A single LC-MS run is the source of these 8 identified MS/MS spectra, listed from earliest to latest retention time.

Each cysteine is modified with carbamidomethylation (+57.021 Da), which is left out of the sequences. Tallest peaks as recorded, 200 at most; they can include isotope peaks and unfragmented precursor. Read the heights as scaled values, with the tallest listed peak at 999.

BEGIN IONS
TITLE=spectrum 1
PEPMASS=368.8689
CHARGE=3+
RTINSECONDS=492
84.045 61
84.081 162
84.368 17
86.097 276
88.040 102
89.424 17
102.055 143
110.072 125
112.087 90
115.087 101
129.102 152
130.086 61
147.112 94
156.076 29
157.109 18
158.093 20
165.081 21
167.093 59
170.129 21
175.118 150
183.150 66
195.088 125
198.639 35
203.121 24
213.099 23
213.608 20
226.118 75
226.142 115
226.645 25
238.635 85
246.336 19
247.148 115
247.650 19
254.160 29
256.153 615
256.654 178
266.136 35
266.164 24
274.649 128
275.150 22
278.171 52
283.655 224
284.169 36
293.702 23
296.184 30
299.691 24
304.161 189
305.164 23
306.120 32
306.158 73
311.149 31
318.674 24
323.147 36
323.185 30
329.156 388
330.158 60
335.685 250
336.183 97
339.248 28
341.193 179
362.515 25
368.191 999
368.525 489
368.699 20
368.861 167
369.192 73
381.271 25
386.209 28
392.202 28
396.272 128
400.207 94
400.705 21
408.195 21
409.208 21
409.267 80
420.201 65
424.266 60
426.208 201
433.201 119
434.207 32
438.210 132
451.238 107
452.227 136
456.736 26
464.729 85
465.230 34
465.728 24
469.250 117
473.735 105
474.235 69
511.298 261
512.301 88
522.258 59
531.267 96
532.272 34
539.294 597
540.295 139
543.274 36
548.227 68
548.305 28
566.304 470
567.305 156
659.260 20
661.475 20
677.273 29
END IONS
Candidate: DGRPIPQGHK (99%)
Formula: C47H77N17O14
Mass error: +1.2 ppm
Neutral mass: 1103.585 Da
Marked peaks: 147.11 [y1]; 284.17 [y2]; 341.19 [y3]; 469.25 [y4]; 566.30 [y5]; 283.66 [y5^2]; 329.16 [b3]; 165.08 [b3^2]; 426.21 [b4]; 213.61 [b4^2]; 539.29 [b5]; 318.67 [b6^2]; 129.10 [y1-H2O]; 130.09 [y1-NH3]; 451.24 [y4-H2O]; 452.23 [y4-NH3]; 311.15 [b3-H2O]; 156.08 [b3-H2O^2]; 408.20 [b4-H2O]; 522.26 [b5-NH3]; 88.04 [a1]; 511.30 [a5]; 323.15 [internal QGH]; 420.20 [internal PQGH]; 424.27 [internal GRPI]; 84.05 [immonium Q-NH3]; 84.08 [immonium K-NH3]; 86.10 [immonium L/I]; 110.07 [immonium H]; 112.09 [immonium R-NH3]; 330.16 [b3 iso1]; 512.30 [a5 iso1]; 540.30 [b5 iso1]; 567.31 [y5 iso1]

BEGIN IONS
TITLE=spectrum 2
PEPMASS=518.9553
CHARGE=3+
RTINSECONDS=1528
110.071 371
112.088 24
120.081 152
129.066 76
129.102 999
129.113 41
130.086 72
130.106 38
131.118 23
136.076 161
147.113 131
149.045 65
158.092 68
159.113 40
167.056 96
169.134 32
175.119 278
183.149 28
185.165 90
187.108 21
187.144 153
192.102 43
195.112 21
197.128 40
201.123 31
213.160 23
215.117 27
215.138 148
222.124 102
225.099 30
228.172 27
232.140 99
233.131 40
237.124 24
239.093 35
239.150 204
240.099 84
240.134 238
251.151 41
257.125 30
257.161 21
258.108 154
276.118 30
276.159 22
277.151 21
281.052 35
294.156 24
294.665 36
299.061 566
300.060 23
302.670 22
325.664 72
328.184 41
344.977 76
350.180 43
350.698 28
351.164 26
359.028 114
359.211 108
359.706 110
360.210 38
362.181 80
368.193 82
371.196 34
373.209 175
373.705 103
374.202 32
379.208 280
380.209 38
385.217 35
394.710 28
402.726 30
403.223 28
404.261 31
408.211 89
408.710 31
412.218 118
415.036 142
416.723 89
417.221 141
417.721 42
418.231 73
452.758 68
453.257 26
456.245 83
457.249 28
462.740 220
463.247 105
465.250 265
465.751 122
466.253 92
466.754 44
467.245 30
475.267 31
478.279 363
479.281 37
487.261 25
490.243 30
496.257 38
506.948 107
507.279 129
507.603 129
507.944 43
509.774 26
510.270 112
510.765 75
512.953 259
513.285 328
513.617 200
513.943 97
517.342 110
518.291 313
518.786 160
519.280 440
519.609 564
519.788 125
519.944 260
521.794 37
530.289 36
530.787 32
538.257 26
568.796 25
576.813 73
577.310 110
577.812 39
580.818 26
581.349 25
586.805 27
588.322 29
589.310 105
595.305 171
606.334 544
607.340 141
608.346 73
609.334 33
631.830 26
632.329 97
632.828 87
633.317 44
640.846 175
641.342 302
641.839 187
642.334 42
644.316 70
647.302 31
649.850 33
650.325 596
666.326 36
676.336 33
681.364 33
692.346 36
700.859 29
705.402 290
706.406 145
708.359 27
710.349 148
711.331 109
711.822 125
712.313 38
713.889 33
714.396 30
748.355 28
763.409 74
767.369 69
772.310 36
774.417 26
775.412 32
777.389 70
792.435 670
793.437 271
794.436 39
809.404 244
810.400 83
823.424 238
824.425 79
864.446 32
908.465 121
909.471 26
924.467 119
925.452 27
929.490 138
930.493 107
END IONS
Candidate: QKQQIHSVQVFGR (99%)
Formula: C68H111N23O19
Mass error: +0.9 ppm
Organism: Nasonia vitripennis
Neutral mass: 1553.844 Da
Marked peaks: 175.12 [y1]; 232.14 [y2]; 379.21 [y3]; 478.28 [y4]; 606.33 [y5]; 705.40 [y6]; 792.44 [y7]; 929.49 [y8]; 465.25 [y8^2]; 521.79 [y9^2]; 649.85 [y11^2]; 713.89 [y12^2]; 257.16 [b2]; 385.22 [b3]; 763.41 [b6]; 475.27 [b8^2]; 158.09 [y1-NH3]; 215.12 [y2-NH3]; 362.18 [y3-NH3]; 589.31 [y5-NH3]; 774.42 [y7-H2O]; 775.41 [y7-NH3]; 456.25 [y8-H2O^2]; 576.81 [y10-H2O^2]; 577.31 [y10-NH3^2]; 640.85 [y11-H2O^2]; 641.34 [y11-NH3^2]; 239.15 [b2-H2O]; 240.13 [b2-NH3]; 120.08 [b2-H2O^2]; 368.19 [b3-NH3]; 496.26 [b4-NH3]; 609.33 [b5-NH3]; 373.21 [b6-H2O^2]; 373.71 [b6-NH3^2]; 416.72 [b7-H2O^2]; 417.22 [b7-NH3^2]; 530.29 [b9-H2O^2]; 512.95 [precursor-H2O^3]; 159.11 [internal SV-CO]; 187.11 [internal SV]; 225.10 [internal HS]; 251.15 [internal IH]; 257.13 [internal QQ]; 110.07 [immonium H]; 112.09 [immonium R-NH3]; 129.11 [immonium R]; 380.21 [y3 iso1]; 417.72 [b7-NH3^2 iso1]; 465.75 [y8^2 iso1]; 466.25 [y8^2 iso2]; 466.75 [y8^2 iso3]; 479.28 [y4 iso1]; 513.29 [precursor-H2O^3 iso1]; 513.62 [precursor-H2O^3 iso2]; 530.79 [b9-H2O^2 iso1]; 577.81 [y10-NH3^2 iso1]; 607.34 [y5 iso1]; 608.35 [y5 iso2]; 641.84 [y11-NH3^2 iso1]; 706.41 [y6 iso1]; 714.40 [y12^2 iso1]; 793.44 [y7 iso1]; 794.44 [y7 iso2]; 930.49 [y8 iso1]

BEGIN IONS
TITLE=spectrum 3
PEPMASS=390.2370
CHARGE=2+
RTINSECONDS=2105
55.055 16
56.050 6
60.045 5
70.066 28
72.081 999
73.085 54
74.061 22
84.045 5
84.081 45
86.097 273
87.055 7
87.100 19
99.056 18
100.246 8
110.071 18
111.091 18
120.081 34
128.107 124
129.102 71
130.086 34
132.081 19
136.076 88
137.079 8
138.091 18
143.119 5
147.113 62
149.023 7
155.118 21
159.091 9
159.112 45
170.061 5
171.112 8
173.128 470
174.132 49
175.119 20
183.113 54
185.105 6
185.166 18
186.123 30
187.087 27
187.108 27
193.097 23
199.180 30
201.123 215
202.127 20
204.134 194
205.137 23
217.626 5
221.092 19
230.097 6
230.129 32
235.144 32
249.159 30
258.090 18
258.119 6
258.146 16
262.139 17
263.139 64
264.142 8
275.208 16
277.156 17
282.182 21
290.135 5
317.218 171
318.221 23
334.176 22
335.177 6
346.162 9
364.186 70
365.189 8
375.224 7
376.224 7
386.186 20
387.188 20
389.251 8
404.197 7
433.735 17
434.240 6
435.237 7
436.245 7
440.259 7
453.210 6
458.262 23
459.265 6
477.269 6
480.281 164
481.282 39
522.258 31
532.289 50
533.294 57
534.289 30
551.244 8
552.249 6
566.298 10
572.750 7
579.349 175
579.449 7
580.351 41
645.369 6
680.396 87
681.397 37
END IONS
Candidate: VTVYLGK (99%)
Formula: C37H62N8O10
Mass error: +0.7 ppm
Organism: Nasonia vitripennis
Neutral mass: 778.459 Da
Marked peaks: 147.11 [y1]; 204.13 [y2]; 317.22 [y3]; 480.28 [y4]; 579.35 [y5]; 680.40 [y6]; 201.12 [b2]; 129.10 [y1-H2O]; 130.09 [y1-NH3]; 186.12 [y2-H2O]; 187.11 [y2-NH3]; 183.11 [b2-H2O]; 282.18 [b3-H2O]; 173.13 [a2]; 143.12 [internal LG-CO]; 171.11 [internal LG]; 235.14 [internal VY-CO]; 249.16 [internal YL-CO]; 263.14 [internal VY]; 277.16 [internal YL]; 334.18 [internal YLG]; 364.19 [internal TVY]; 376.22 [internal VYL]; 477.27 [internal TVYL]; 72.08 [immonium V]; 74.06 [immonium T]; 84.08 [immonium K-NH3]; 86.10 [immonium L/I]; 136.08 [immonium Y]; 73.09 [immonium V iso1]; 87.10 [immonium L/I iso1]; 137.08 [immonium Y iso1]; 174.13 [a2 iso1]; 202.13 [b2 iso1]; 205.14 [y2 iso1]; 264.14 [internal VY iso1]; 318.22 [y3 iso1]; 335.18 [internal YLG iso1]; 365.19 [internal TVY iso1]; 481.28 [y4 iso1]; 580.35 [y5 iso1]; 681.40 [y6 iso1]

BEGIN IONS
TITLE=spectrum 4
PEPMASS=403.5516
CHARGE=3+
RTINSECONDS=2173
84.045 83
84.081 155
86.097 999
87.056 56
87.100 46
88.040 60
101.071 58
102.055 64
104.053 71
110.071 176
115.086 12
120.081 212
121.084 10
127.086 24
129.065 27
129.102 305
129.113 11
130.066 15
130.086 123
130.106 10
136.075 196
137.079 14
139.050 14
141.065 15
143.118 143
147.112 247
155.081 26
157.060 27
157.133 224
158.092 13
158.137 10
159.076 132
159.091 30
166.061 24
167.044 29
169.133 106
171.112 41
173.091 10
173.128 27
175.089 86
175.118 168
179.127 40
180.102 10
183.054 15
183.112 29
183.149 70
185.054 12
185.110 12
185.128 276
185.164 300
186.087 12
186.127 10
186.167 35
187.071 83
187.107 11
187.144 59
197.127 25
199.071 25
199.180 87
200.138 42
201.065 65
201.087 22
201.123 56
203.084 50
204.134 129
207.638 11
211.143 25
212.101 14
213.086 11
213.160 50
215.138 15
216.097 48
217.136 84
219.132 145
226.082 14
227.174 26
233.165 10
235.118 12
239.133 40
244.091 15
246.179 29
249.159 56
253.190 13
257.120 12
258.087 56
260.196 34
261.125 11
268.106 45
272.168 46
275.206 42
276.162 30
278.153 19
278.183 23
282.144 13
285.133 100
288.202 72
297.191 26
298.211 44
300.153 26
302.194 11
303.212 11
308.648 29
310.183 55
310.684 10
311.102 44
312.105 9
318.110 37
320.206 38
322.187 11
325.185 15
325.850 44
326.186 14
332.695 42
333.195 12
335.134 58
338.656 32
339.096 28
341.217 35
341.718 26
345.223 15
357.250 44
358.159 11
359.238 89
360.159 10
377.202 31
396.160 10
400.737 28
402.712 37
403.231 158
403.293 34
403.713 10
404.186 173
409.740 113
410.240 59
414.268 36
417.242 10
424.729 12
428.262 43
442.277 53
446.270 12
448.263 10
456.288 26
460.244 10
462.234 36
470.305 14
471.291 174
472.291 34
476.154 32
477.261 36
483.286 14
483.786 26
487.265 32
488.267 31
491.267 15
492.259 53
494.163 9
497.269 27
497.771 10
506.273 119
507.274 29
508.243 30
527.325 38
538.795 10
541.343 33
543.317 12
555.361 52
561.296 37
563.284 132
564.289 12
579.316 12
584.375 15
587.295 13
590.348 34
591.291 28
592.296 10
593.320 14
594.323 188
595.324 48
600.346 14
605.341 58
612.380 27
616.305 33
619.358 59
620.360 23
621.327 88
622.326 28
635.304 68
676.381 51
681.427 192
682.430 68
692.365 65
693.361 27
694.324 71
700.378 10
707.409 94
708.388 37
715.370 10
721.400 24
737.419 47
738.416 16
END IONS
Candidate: NEFHPIGGPIK (99%)
Formula: C56H85N15O15
Mass error: -1.6 ppm
Neutral mass: 1207.633 Da
Marked peaks: 147.11 [y1]; 260.20 [y2]; 357.25 [y3]; 179.13 [y3^2]; 414.27 [y4]; 207.64 [y4^2]; 471.29 [y5]; 584.38 [y6]; 681.43 [y7]; 341.22 [y7^2]; 244.09 [b2]; 129.10 [y1-H2O]; 130.09 [y1-NH3]; 538.80 [y10-H2O^2]; 226.08 [b2-H2O]; 87.06 [a1]; 216.10 [a2]; 212.10 [internal GGP]; 325.19 [internal PIGG]; 84.05 [immonium E-H2O]; 84.08 [immonium K-NH3]; 86.10 [immonium L/I]; 102.06 [immonium E]; 110.07 [immonium H]; 120.08 [immonium F]; 87.10 [immonium L/I iso1]; 121.08 [immonium F iso1]; 341.72 [y7^2 iso1]; 472.29 [y5 iso1]; 682.43 [y7 iso1]

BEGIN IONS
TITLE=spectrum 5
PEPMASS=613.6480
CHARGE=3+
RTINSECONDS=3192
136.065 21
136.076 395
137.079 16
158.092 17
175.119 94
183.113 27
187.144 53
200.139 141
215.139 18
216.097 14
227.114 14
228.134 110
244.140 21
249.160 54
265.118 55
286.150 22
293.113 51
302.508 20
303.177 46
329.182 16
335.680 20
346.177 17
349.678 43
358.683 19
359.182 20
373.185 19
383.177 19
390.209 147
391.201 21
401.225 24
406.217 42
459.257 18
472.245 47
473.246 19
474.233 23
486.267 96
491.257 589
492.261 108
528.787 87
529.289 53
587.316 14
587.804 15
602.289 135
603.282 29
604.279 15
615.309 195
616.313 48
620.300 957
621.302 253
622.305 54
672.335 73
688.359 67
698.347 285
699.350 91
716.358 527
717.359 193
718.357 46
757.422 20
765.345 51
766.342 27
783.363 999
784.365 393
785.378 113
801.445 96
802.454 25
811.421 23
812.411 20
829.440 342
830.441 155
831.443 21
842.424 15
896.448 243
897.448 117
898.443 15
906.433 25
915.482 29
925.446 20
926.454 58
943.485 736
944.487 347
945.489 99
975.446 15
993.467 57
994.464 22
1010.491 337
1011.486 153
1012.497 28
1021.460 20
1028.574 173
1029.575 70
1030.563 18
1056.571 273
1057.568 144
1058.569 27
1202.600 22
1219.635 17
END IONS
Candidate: SRLEETINLYETSQR (99%)
Formula: C77H127N23O29
Mass error: +2.8 ppm
Organism: Nasonia vitripennis
Neutral mass: 1837.922 Da
Marked peaks: 175.12 [y1]; 303.18 [y2]; 390.21 [y3]; 491.26 [y4]; 620.30 [y5]; 783.36 [y6]; 896.45 [y7]; 1010.49 [y8]; 244.14 [b2]; 486.27 [b4]; 615.31 [b5]; 716.36 [b6]; 358.68 [b6^2]; 829.44 [b7]; 943.49 [b8]; 472.25 [b8^2]; 1056.57 [b9]; 528.79 [b9^2]; 1219.64 [b10]; 158.09 [y1-NH3]; 286.15 [y2-NH3]; 373.19 [y3-NH3]; 473.25 [y4-H2O]; 474.23 [y4-NH3]; 602.29 [y5-H2O]; 383.18 [y6-H2O^2]; 993.47 [y8-NH3]; 227.11 [b2-NH3]; 698.35 [b6-H2O]; 349.68 [b6-H2O^2]; 812.41 [b7-NH3]; 406.22 [b7-H2O^2]; 926.45 [b8-NH3]; 1202.60 [b10-NH3]; 587.32 [a5]; 688.36 [a6]; 801.45 [a7]; 1028.57 [a9]; 187.14 [internal TI-CO]; 200.14 [internal IN-CO]; 215.14 [internal TI]; 216.10 [internal SQ]; 228.13 [internal IN]; 265.12 [internal YE-CO]; 293.11 [internal YE]; 329.18 [internal TIN]; 136.08 [immonium Y]; 137.08 [immonium Y iso1]; 492.26 [y4 iso1]; 529.29 [b9^2 iso1]; 616.31 [b5 iso1]; 621.30 [y5 iso1]; 622.31 [y5 iso2]; 699.35 [b6-H2O iso1]; 717.36 [b6 iso1]; 718.36 [b6 iso2]; 784.37 [y6 iso1]; 802.45 [a7 iso1]; 830.44 [b7 iso1]; 831.44 [b7 iso2]; 897.45 [y7 iso1]; 944.49 [b8 iso1]; 945.49 [b8 iso2]; 994.46 [y8-NH3 iso1]; 1011.49 [y8 iso1]; 1012.50 [y8 iso2]; 1029.58 [a9 iso1]; 1057.57 [b9 iso1]; 1058.57 [b9 iso2]

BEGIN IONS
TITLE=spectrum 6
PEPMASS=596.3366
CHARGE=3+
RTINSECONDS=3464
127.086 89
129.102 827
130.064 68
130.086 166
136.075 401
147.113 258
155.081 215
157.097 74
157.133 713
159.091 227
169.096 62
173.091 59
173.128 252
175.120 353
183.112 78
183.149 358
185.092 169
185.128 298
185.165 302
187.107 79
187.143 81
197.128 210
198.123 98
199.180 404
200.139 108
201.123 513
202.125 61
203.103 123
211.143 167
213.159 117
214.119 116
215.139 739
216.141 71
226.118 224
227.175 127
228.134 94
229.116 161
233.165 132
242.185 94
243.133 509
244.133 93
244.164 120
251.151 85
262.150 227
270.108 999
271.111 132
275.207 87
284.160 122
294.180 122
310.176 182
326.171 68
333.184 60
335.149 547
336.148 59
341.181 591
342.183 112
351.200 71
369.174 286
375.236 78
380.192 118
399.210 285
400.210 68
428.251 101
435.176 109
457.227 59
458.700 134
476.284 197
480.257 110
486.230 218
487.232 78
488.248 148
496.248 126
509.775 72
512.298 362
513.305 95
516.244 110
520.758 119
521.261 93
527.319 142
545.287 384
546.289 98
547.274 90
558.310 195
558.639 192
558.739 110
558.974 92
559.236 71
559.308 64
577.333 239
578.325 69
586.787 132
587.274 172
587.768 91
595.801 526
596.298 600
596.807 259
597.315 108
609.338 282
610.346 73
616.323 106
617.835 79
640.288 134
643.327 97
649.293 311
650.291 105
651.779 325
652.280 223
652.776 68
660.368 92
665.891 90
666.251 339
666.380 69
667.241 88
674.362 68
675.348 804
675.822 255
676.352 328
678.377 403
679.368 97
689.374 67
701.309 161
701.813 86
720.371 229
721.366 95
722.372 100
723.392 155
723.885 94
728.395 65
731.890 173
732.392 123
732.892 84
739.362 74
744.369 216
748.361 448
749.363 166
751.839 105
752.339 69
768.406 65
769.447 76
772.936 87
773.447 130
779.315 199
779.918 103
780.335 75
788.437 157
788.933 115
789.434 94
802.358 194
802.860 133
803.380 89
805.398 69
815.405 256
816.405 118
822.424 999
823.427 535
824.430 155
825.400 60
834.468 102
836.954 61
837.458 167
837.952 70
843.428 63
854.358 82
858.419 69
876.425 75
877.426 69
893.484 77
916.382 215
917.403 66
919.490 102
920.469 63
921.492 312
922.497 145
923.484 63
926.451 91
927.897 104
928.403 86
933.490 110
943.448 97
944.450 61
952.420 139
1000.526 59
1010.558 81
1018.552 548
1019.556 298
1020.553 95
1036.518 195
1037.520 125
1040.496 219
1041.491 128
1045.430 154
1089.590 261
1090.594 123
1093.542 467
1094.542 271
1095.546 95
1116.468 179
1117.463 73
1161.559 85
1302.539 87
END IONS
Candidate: LEVDLKAPSGVTTTISR (99%)
Formula: C77H135N21O27
Mass error: +2.4 ppm
Organism: Nasonia vitripennis
Neutral mass: 1785.988 Da
Marked peaks: 175.12 [y1]; 262.15 [y2]; 375.24 [y3]; 476.28 [y4]; 577.33 [y5]; 678.38 [y6]; 834.47 [y8]; 921.49 [y9]; 1018.55 [y10]; 509.78 [y10^2]; 1089.59 [y11]; 609.34 [y12^2]; 665.89 [y13^2]; 723.39 [y14^2]; 772.94 [y15^2]; 837.46 [y16^2]; 558.64 [y16^3]; 243.13 [b2]; 457.23 [b4]; 769.45 [b7]; 1010.56 [b10]; 660.37 [y6-H2O]; 215.14 [a2]; 216.14 [a2 iso1]; 558.97 [y16^3 iso1]; 559.31 [y16^3 iso2]; 922.50 [y9 iso1]; 1019.56 [y10 iso1]; 1020.55 [y10 iso2]; 1090.59 [y11 iso1]

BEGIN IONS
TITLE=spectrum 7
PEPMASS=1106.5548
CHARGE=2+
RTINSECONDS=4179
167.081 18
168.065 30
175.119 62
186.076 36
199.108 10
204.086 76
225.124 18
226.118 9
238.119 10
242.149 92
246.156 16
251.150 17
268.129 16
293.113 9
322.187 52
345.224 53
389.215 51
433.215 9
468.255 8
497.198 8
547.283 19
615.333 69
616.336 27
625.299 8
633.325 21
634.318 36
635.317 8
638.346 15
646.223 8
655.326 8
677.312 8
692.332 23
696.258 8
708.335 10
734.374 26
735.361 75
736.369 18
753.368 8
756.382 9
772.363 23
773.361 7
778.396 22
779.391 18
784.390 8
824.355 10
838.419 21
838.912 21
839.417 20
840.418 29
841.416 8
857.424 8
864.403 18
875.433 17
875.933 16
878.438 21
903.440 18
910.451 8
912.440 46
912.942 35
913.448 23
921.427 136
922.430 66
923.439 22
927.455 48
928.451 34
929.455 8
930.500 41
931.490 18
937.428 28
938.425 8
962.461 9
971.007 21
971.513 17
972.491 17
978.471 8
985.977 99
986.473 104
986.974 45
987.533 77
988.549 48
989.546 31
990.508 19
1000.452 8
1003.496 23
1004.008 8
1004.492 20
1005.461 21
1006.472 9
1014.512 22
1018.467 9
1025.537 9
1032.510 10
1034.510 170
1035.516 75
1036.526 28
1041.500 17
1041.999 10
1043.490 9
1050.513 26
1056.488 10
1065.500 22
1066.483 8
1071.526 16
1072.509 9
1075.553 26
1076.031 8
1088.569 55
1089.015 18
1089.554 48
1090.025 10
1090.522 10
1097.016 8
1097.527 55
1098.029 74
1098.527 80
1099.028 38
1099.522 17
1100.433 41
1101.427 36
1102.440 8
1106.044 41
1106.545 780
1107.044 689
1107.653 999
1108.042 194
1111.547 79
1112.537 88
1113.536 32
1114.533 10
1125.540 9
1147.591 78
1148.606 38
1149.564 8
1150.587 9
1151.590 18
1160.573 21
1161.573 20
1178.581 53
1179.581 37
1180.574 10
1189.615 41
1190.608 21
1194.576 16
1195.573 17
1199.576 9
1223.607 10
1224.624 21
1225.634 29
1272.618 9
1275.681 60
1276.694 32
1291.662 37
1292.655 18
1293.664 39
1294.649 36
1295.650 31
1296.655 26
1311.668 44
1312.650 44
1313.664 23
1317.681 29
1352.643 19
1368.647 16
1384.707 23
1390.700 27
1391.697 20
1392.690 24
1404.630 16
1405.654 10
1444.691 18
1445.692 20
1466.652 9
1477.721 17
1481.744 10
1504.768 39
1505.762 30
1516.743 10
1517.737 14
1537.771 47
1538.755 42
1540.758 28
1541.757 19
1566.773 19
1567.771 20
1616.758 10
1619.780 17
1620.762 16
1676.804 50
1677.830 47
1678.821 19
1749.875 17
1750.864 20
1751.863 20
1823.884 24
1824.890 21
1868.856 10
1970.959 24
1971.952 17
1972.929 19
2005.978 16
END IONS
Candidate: LQFFGDNDKILGETSSDVAR (90%)
Formula: C96H150N26O34
Mass error: +6.4 ppm
Organism: Nasonia vitripennis
Neutral mass: 2211.095 Da
Marked peaks: 175.12 [y1]; 246.16 [y2]; 345.22 [y3]; 547.28 [y5]; 634.32 [y6]; 735.36 [y7]; 864.40 [y8]; 921.43 [y9]; 1034.51 [y10]; 1147.59 [y11]; 1275.68 [y12]; 638.35 [y12^2]; 1390.70 [y13]; 1504.77 [y14]; 1619.78 [y15]; 1676.80 [y16]; 1823.88 [y17]; 912.44 [y17^2]; 1970.96 [y18]; 985.98 [y18^2]; 242.15 [b2]; 389.22 [b3]; 708.34 [b6]; 1065.50 [b9]; 1178.58 [b10]; 1291.66 [b11]; 1477.72 [b13]; 903.44 [y17-H2O^2]; 1041.50 [y19-NH3^2]; 225.12 [b2-NH3]; 1160.57 [b10-H2O]; 1150.59 [a10]; 1097.53 [precursor-H2O^2]; 1106.55 [precursor^2]; 635.32 [y6 iso1]; 736.37 [y7 iso1]; 912.94 [y17^2 iso1]; 913.45 [y17^2 iso2]; 922.43 [y9 iso1]; 923.44 [y9 iso2]; 986.47 [y18^2 iso1]; 986.97 [y18^2 iso2]; 1035.52 [y10 iso1]; 1036.53 [y10 iso2]; 1042.00 [y19-NH3^2 iso1]; 1098.03 [precursor-H2O^2 iso1]; 1098.53 [precursor-H2O^2 iso2]; 1099.03 [precursor-H2O^2 iso3]; 1107.04 [precursor^2 iso1]; 1161.57 [b10-H2O iso1]; 1179.58 [b10 iso1]; 1276.69 [y12 iso1]; 1292.66 [b11 iso1]; 1391.70 [y13 iso1]; 1392.69 [y13 iso2]; 1505.76 [y14 iso1]; 1824.89 [y17 iso1]; 1971.95 [y18 iso1]

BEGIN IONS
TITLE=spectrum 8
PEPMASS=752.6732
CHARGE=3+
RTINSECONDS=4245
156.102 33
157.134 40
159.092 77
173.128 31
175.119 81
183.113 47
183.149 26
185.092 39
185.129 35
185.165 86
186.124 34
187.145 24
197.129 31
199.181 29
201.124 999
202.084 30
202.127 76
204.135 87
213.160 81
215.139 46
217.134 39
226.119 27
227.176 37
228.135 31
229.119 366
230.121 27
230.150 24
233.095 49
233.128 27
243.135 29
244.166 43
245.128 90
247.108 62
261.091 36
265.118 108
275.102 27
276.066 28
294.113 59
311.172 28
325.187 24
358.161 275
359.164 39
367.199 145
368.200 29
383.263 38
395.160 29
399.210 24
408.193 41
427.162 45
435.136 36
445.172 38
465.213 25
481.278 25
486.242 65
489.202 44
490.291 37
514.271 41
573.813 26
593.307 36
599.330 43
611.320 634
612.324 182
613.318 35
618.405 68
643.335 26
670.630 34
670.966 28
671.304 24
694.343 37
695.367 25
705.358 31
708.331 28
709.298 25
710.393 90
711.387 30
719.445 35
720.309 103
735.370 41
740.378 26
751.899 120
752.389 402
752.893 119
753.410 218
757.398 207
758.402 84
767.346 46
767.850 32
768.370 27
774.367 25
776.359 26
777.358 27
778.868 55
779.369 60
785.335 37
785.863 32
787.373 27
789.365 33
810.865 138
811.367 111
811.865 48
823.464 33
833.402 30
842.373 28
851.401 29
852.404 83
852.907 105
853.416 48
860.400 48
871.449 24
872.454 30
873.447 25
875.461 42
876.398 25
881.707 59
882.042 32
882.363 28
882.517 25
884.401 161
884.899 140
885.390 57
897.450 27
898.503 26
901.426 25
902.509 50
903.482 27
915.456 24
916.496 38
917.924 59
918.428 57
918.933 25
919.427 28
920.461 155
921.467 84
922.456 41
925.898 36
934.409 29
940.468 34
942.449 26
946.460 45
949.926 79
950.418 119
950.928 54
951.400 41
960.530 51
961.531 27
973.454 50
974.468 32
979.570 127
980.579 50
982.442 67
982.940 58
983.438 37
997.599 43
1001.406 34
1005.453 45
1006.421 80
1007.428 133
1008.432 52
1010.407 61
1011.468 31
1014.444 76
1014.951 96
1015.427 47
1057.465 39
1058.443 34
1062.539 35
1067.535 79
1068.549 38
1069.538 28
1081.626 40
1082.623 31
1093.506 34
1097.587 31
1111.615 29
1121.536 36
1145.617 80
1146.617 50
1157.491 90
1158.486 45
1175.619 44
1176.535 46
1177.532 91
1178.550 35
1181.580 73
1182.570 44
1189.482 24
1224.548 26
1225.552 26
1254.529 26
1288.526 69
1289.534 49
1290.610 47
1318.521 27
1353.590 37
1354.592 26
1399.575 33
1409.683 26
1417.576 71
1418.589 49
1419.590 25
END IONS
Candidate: DIEMFSM(ox)CEHHLVPFYGK (90%)
Formula: C101H146N24O29S3
Mass error: +5.7 ppm
Organism: Nasonia vitripennis
Neutral mass: 2254.998 Da
Marked peaks: 204.14 [y2]; 367.20 [y3]; 514.27 [y4]; 611.32 [y5]; 710.39 [y6]; 823.46 [y7]; 960.53 [y8]; 1097.59 [y9]; 767.35 [y12^2]; 810.87 [y13^2]; 884.40 [y14^2]; 949.93 [y15^2]; 1014.44 [y16^2]; 229.12 [b2]; 358.16 [b3]; 489.20 [b4]; 186.12 [y2-H2O]; 778.87 [y13-CH4SO^2]; 852.40 [y14-CH4SO^2]; 917.92 [y15-CH4SO^2]; 982.44 [y16-CH4SO^2]; 201.12 [a2]; 185.17 [internal LV-CO]; 197.13 [internal VP]; 213.16 [internal LV]; 215.14 [internal IE-CO]; 217.13 [internal PF-CO]; 233.10 [internal EM-CO]; 243.14 [internal IE]; 245.13 [internal PF]; 261.09 [internal EM]; 408.19 [internal PFY]; 465.21 [internal PFYG]; 202.13 [a2 iso1]; 230.12 [b2 iso1]; 359.16 [b3 iso1]; 368.20 [y3 iso1]; 612.32 [y5 iso1]; 767.85 [y12^2 iso1]; 779.37 [y13-CH4SO^2 iso1]; 811.37 [y13^2 iso1]; 811.87 [y13^2 iso2]; 852.91 [y14-CH4SO^2 iso1]; 853.42 [y14-CH4SO^2 iso2]; 884.90 [y14^2 iso1]; 918.43 [y15-CH4SO^2 iso1]; 918.93 [y15-CH4SO^2 iso2]; 961.53 [y8 iso1]; 982.94 [y16-CH4SO^2 iso1]; 983.44 [y16-CH4SO^2 iso2]; 1014.95 [y16^2 iso1]
Probable second peptide in the scan: EYCTMCDLNFYGTLSSHR (3+, m/z 751.99): 175.12 [y1]; 399.21 [y3]; 486.24 [y4]; 599.33 [y5]; 757.40 [y7]; 920.46 [y8]; 1067.54 [y9]; 1409.68 [y12]

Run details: The sample derives from Nasonia vitripennis. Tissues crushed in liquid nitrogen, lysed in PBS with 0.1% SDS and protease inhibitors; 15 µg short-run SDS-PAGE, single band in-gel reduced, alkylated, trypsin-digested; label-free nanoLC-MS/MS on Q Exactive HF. Proteins were subjected to digestion with trypsin. Measured on Q Exactive HF.